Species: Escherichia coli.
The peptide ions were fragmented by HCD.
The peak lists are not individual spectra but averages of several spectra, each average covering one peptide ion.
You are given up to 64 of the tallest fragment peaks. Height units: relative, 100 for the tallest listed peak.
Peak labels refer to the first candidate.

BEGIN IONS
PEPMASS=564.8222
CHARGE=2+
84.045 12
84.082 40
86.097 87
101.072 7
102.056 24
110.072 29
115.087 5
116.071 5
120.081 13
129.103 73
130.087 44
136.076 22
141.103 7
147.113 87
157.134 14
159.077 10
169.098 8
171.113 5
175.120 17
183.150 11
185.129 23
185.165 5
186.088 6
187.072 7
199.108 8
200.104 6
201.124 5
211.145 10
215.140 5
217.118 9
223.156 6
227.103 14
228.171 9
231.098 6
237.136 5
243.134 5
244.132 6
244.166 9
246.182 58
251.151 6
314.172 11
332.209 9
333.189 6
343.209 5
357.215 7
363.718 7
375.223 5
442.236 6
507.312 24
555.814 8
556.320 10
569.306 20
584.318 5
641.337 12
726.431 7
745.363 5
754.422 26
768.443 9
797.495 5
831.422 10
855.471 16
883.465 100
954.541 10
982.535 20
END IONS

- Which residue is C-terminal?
  K (lysine).

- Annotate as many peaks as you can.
  147.113 [y1 +K] | 246.182 [y2 +V] | 375.223 [y3 +E] | 507.312 [y10²⁺] | 187.072 [b2 +DA] | 584.318 [b6] | 641.337 [b7 +G] | 754.422 [b8 +L] | 883.465 [b9 +E] | 442.236 [b9²⁺] | 982.535 [b10 +V] | 129.103 [y1-H2O] | 130.087 [y1-NH3] | 228.171 [y2-H2O] | 357.215 [y3-H2O] | 159.077 [a2] | 556.320 [a6] | 726.431 [a8] | 855.471 [a9] | 954.541 [a10] | 555.814 [precursor-H2O²⁺] | 157.134 [int IA-CO] | 171.113 [int GL] | 185.129 [int IA] | 215.140 [int LE-CO] | 243.134 [int LE] | 84.045 [imm E-H2O] | 84.082 [imm K-NH3] | 86.097 [imm L/I] | 102.056 [imm E]

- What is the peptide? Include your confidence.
  DAGRIAGLEVK (99%)